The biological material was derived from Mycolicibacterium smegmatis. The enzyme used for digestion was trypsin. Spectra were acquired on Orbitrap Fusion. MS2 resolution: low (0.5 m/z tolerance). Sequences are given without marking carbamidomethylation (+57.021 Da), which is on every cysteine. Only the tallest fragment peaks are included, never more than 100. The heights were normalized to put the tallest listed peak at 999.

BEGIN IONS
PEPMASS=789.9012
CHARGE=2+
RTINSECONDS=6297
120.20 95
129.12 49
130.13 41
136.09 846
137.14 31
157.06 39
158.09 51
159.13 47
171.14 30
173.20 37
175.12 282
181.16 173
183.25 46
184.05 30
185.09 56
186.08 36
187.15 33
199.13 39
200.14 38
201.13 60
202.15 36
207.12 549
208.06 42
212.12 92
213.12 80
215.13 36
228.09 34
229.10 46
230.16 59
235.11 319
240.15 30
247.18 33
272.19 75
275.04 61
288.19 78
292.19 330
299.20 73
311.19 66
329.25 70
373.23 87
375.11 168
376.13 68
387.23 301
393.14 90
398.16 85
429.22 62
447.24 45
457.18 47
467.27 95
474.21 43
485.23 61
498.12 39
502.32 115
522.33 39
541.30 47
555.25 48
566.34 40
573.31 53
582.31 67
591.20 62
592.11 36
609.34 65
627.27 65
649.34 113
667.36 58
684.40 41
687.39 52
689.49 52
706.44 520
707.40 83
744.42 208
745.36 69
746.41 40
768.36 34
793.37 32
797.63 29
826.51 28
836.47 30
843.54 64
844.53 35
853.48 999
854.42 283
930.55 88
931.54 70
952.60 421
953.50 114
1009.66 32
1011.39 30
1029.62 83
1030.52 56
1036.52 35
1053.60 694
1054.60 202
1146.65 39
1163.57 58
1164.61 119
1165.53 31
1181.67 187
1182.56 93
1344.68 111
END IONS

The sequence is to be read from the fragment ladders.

Neutral mass 1577.788 Da (precursor m/z 789.9012, 2+).

With water plus a proton (19.018) as the starting point, the y ladder from the C-terminus reads:
y1 175.12: +156.10 = R
y2 288.19: +113.07 = L/I
y3 387.23: +99.04 = V
y4 502.32: +115.09 = D
y5 649.34: +147.02 = F
y6 706.44: +57.10 = G
y7 853.48: +147.04 = F
y8 952.60: +99.12 = V
y9 1053.60: +101.00 = T
y10 1181.67: +128.07 = K/Q
y11 1344.68: +163.01 = Y
Subtracting the last y ion from MH+: 234.12 = a gap, perhaps A + Y, or F + S, or H + P, or M(+15.99) + S

Starting from a proton (1.007), the b series reads from the N-terminus:
b2 235.11: +234.10 = a gap, perhaps A + Y, or F + S, or H + P, or M(+15.99) + S
b3 398.16: +163.05 = Y
b5 627.27: +229.11 = a gap, perhaps D + N, or K/Q + T
b ion 930.55: +303.28 = a gap, perhaps F + R, or M(+15.99) + R

What the steps support is [234.10]Y(K/Q)TVFGFDVLR; they leave the rest open. L is written for L/I.

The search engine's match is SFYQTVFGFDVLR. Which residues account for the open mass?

- SF: calculated 234.100, observed 234.10
The peptide's calculated mass is 1577.788 Da.

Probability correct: 99%
Assignments: y7 (853.48), Y immonium (136.09), y9 (1053.60), a2 (207.12), y6 (706.44), y8 (952.60), b2 (235.11), y3 (387.23), y7 13C (854.42), y1 (175.12), y9 13C (1054.60), y10 (1181.67), y10-NH3 or a10 (1164.61), y4 (502.32), y8 13C (953.50), y5 (649.34), y11 (1344.68), F immonium (120.20), y10 13C (1182.56), b8 (930.55), b3 (398.16), y6 13C (707.40), y2 (288.19), b5-H2O (609.34), b5 (627.27), y10-H2O (1163.57), y1-NH3 (158.09), y9-NH3 (1036.52), y7-NH3 (836.47)